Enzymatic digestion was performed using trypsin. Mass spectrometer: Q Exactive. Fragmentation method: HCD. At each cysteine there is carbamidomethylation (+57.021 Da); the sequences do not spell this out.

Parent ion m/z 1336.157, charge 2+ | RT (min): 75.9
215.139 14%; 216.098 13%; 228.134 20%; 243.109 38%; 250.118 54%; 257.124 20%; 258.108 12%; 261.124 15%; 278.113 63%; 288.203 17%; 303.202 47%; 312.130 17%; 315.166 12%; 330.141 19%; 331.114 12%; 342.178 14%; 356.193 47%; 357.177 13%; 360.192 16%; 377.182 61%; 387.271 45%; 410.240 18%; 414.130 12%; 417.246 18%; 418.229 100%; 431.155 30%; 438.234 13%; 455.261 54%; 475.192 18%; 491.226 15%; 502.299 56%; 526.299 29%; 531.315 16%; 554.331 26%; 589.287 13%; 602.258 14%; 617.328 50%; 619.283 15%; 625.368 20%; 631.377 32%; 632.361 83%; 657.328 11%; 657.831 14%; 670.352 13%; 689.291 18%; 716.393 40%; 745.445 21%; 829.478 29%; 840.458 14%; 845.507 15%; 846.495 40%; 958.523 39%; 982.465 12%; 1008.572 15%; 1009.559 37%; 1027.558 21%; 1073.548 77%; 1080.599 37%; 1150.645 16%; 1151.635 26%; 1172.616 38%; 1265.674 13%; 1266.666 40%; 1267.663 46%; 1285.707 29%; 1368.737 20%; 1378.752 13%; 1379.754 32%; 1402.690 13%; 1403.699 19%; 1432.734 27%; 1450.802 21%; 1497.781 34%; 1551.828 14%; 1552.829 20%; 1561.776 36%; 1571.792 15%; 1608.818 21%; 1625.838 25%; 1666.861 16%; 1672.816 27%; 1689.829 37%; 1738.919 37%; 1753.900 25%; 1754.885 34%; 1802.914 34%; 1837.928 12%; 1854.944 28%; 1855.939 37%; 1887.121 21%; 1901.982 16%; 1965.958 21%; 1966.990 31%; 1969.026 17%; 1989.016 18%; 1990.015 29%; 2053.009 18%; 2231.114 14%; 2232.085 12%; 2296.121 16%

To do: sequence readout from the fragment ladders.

Since the precursor at m/z 1336.157 has charge 2+, its neutral mass is 2670.299 Da.

Starting from water plus a proton (19.018), the y series reads from the C-terminus:
y2 288.203: +269.185 = a gap, perhaps L/I + R
y3 387.271: +99.068 = V
y4 502.299: +115.028 = D
y5 617.328: +115.029 = D
y6 716.393: +99.065 = V
y7 829.478: +113.085 = L/I
y8 958.523: +129.045 = E
y9 1073.548: +115.025 = D
y10 1172.616: +99.068 = V
y11 1285.707: +113.091 = L/I
y12 1432.734: +147.027 = M(+15.99)
y13 1561.776: +129.042 = E
y14 1689.829: +128.053 = Q
y15 1802.914: +113.085 = L/I
y17 2053.009: +250.095 = a gap, perhaps S + Y
The last y ion falls 618.30 short of MH+, which corresponds to an open gap

b ladder, starting at 1.007 for a proton, read from the N-terminus:
b2 278.113: +277.106 = a gap, perhaps N + Y
b3 377.182: +99.069 = V
b4 491.226: +114.044 = N
b5 619.283: +128.057 = Q
b(n) 982.465: +363.182 = an open gap

These singly charged ions give only part of the sequence: <gap 277.106>VNQ<gap 250.095>LQEM[+15.9949]LVDELVDDV<gap 269.185>. Any L could be I.

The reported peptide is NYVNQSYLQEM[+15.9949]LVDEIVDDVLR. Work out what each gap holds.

NY weighs 277.106, for the gap of 277.106.
SY weighs 250.095, for the gap of 250.095.
LR weighs 269.185, for the gap of 269.185.
Its calculated mass is 2670.285 Da, and the precursor gives 2670.299.

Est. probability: 99%
Marked peaks: y2 288.203, y3 387.271, y4 502.299, y5 617.328, y6 716.393, y7 829.478, y8 958.523, y9 1073.548, y10 1172.616, y11 1285.707, y12 1432.734, y13 1561.776, y14 1689.829, y15 1802.914, y17 2053.009, b2 278.113, b3 377.182, b4 491.226, b5 619.283, b8 982.465, y12-CH4SO 1368.737, y13-CH4SO 1497.781, y14-CH4SO 1625.838, y14-NH3 1672.816, y15-CH4SO 1738.919, y16-CH4SO 1901.982, y17-CH4SO 1989.016, y19-CH4SO 2231.114, b5-NH3 602.258, b6-NH3 689.291, a2 250.118, int NQS-H2O 312.130, int NQS 330.141, int VNQ 342.178, int M[+15.9949]LV 360.192, y17-CH4SO iso1 1990.015